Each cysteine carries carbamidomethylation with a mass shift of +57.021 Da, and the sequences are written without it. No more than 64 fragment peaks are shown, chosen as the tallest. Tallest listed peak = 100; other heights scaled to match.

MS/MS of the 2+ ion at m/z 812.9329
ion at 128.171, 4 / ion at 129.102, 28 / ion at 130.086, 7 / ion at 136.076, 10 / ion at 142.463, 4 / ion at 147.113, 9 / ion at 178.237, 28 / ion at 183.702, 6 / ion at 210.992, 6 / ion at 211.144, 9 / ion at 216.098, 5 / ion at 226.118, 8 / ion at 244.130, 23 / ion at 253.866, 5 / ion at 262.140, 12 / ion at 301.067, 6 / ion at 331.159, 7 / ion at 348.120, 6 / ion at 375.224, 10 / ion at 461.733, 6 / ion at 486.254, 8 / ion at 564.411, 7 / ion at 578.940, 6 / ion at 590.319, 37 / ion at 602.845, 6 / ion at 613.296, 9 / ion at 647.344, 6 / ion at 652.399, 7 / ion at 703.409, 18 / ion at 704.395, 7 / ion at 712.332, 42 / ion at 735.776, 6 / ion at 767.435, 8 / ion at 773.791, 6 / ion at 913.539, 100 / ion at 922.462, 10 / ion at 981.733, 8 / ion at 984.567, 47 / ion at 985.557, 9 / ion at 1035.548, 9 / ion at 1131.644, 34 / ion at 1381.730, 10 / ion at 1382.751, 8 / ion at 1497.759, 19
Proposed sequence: KDSYFAPIISQLDK
Est. probability: 0.60
Close rivals: KDSYFAPILSQLDK [0.40]
Mass alone cannot separate the I and L versions.
Precursor neutral mass: 1623.851 Da
Ions assigned, taking the likeliest candidate: 147.113 y1, 262.140 y2, 375.224 y3, 590.319 y5, 703.409 y6, 913.539 y8, 984.567 y9, 1131.644 y10, 1381.730 y12, 244.130 b2, 331.159 b3, 712.332 b6, 922.462 b8, 461.733 b8^2, 1035.548 b9, 129.102 y1-H2O, 130.086 y1-NH3, 486.254 y4-NH3, 226.118 b2-H2O, 211.144 internal-PI, 216.098 internal-SQ, 652.399 internal-PIISQL, 136.076 imm(Y)

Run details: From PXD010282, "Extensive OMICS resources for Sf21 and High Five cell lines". Species in the dataset: Spodoptera frugiperda and Trichoplusia ni. Sample conditions: strain: High Five; material: cells; extract: tryptic peptides, high pH reversed-phase prefractionated; method: MaxQuant Andromeda peak list, HCD FTMS. The sample was digested using trypsin. The peak lists were processed by MaxQuant, which moves fragments of known charge to their 1+ m/z.